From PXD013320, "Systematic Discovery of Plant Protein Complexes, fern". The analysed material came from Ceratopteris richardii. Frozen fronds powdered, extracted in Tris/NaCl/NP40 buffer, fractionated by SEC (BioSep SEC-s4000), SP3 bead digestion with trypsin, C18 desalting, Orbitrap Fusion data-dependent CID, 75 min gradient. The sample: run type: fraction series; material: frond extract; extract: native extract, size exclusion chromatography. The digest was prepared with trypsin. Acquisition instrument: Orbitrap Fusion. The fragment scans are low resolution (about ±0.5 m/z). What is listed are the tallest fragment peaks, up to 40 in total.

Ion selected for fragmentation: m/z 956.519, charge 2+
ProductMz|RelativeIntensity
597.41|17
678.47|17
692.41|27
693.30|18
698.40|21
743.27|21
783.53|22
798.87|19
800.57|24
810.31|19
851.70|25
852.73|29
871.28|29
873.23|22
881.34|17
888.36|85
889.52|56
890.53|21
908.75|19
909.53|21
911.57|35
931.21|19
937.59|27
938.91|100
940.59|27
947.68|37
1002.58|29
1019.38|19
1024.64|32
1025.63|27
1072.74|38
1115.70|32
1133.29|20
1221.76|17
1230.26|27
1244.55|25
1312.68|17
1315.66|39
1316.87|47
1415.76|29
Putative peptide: VLEGVVAENLPVLSTDEK
Conf.: very likely
Mods: none | Elemental formula: C84H142N20O30 | Monoisotopic mass: 1911.0201 Da | Matched intensity: 35% | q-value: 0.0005 | Species: Ceratopteris richardii | Neutral mass: 1911.023 Da | Order not shown by the fragments: V1-V6, P11-V12, L13-K18
Annotation:
| m/z | ion |
|---|---|
| 888.36 | y8 |
| 889.52 | y8 M+1 |
| 1315.66 | y12 |
| 947.68 | precursor-H2O++ |
| 911.57 | b9 |
| 1024.64 | b10 |
| 1115.70 | y10 |
| 692.41 | y6 |
| 1025.63 | b10 M+1 |
| 1244.55 | y11 |
| 597.41 | b6 |